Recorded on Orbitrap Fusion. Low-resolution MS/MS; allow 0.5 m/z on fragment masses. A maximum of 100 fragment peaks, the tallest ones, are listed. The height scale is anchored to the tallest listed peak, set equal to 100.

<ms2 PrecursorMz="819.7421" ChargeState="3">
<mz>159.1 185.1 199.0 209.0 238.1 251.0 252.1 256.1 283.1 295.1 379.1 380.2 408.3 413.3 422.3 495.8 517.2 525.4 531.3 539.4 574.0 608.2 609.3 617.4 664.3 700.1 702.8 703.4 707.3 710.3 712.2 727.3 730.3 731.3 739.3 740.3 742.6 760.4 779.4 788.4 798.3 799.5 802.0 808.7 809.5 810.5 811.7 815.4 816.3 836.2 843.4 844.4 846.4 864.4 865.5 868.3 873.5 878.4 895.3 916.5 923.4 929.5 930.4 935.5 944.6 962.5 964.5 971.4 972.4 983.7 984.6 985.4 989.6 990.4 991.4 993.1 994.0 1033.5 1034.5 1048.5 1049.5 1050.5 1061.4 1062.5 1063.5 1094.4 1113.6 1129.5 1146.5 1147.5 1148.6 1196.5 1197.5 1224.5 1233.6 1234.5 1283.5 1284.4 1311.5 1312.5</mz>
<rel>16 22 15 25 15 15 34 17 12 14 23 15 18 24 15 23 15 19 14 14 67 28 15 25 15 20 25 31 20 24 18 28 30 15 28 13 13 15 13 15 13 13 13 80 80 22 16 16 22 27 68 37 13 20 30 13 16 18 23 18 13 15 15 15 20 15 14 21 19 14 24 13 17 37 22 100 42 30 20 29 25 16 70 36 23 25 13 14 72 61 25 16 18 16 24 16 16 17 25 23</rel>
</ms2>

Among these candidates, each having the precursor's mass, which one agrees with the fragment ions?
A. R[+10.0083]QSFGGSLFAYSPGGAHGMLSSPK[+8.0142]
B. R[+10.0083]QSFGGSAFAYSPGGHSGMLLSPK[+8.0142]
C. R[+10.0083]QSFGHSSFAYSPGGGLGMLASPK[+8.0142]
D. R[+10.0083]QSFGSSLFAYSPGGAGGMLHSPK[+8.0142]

Option A. Matches among the b and y ions: 23 for A, 10 for B, 10 for C and 9 for D.

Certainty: near certain
Fragment ions: y2 = 252.1; b2 = 295.1; b8++ = 422.3; b9++ = 495.8; y11++ = 525.4; b10++ = 531.3; y12++ = 574.0; y13++ = 617.4; y7-NH3 = 710.3; b7-H2O = 712.2; y7 = 727.3; b7 = 730.3; b7 isotope = 731.3; b16-H2O++ = 788.4; a8 = 815.4; b8 = 843.4; b8 isotope = 844.4; y8-H2O = 846.4; y8 or y17++ = 864.4; y9 = 935.5; b9 = 990.4; b9 isotope = 991.4; a10 = 1033.5; y11 = 1049.5; y11 isotope = 1050.5; b10 = 1061.4; b10 isotope = 1062.5; y12 = 1146.5; y12 isotope = 1147.5; b11 = 1224.5; y13 = 1233.6; y13 isotope = 1234.5; b12 = 1311.5; b12 isotope = 1312.5